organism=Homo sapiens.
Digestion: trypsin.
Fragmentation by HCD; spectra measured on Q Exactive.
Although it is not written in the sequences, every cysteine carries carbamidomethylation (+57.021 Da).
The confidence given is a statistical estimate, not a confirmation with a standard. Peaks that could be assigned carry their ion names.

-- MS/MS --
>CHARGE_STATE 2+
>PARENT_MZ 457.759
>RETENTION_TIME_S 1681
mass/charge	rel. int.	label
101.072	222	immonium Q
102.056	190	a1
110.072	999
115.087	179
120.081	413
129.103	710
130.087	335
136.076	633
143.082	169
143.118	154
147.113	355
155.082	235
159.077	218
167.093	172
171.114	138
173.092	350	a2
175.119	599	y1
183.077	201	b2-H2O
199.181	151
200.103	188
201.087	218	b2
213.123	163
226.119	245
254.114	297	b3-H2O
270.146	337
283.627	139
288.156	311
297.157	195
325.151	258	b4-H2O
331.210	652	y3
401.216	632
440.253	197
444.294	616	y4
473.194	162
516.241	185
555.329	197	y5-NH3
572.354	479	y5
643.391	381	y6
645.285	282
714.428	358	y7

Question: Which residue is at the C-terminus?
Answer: Arginine, written R.

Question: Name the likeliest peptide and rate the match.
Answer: EAAAQIGVR
Est. probability: 0.99
Other contenders: none in contention

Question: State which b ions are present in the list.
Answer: b2.